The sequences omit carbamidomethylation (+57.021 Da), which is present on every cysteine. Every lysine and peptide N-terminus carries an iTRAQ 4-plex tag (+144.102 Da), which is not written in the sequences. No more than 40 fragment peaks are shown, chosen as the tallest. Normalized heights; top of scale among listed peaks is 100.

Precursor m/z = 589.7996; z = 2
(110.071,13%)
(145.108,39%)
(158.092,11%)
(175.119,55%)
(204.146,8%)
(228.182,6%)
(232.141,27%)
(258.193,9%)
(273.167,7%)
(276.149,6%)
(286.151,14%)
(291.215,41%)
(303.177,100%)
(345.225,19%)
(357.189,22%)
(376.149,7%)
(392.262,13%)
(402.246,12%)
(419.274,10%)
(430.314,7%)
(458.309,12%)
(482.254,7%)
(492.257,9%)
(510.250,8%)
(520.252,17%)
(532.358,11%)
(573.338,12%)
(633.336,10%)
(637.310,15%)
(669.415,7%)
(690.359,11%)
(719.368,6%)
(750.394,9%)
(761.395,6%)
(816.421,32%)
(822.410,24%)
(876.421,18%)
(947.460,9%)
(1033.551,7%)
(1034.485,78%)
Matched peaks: {"145.108": "cleaved tag", "158.092": "y1-NH3", "175.119": "y1", "286.151": "y2-NH3", "303.177": "y2", "357.189": "b2", "492.257": "a3", "520.252": "b3", "633.336": "b4", "690.359": "b5", "761.395": "b6", "822.410": "y7", "876.421": "b7"}
Possible sequences: {"PDYLGADQR": "near certain, 99%"}
Mods: only the fixed ones; Theoretical neutral mass: 1177.5849 Da; Precursor error: -0.2 ppm; Cleavages seen: 7 of 8; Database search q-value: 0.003; Species: Mus musculus; Observed mass: 1177.585 Da; Stretches of unproven order: P1-D2

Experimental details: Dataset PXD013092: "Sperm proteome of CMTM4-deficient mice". The sample derives from Mus musculus. Conditions of this sample: material: sperm; itraq mix: Cmtm4 knockout and wild type. The enzyme used for digestion was trypsin. Instrument of acquisition: Q Exactive.